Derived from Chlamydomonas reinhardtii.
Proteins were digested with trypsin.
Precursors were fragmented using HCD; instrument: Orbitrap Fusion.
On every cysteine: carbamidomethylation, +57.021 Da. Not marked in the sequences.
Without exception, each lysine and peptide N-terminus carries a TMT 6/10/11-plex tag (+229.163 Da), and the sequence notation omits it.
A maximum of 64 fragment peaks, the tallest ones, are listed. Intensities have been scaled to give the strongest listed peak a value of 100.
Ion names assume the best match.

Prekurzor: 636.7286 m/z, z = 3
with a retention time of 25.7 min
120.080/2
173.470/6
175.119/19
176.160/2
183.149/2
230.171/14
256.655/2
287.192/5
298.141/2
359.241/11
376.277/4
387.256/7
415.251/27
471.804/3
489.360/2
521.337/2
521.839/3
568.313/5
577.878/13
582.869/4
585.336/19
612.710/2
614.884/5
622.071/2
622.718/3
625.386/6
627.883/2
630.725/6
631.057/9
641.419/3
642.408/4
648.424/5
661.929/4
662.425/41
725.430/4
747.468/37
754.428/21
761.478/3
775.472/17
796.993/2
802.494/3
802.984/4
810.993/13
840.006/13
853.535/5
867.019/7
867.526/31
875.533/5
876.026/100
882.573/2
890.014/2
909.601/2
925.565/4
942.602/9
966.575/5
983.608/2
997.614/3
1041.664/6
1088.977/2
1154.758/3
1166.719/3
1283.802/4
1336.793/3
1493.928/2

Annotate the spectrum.
175.119 -> y1; 230.171 -> whole tag; 287.192 -> b1; 298.141 -> internal-PEA; 359.241 -> y3; 387.256 -> a2; 415.251 -> b2; 471.804 -> y6^2+; 521.337 -> y7^2+; 521.839 -> y7^2+ 13C; 568.313 -> y5-NH3; 577.878 -> y8^2+; 585.336 -> y5; 625.386 -> b4; 630.725 -> precursor-H2O^3+; 631.057 -> precursor-NH3^3+; 662.425 -> b8^2+; 747.468 -> y11^2+; 754.428 -> b5; 775.472 -> b10^2+; 802.494 -> y12-H2O^2+; 802.984 -> y12-NH3^2+; 810.993 -> b11^2+; 909.601 -> internal-PLELVK; 925.565 -> y6-NH3; 942.602 -> y6; 966.575 -> b7; 1041.664 -> y7; 1154.758 -> y8; 1283.802 -> y9; 1493.928 -> y11

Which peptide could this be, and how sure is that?
* GQPLELVKPEALR	confident

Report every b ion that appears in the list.
b1, b2, b4, b5, b7, b8, b10 and b11.

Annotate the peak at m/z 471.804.
The ion y6^2+ accounts for m/z 471.804: the last 6 residues (KPEALR), charge 2+.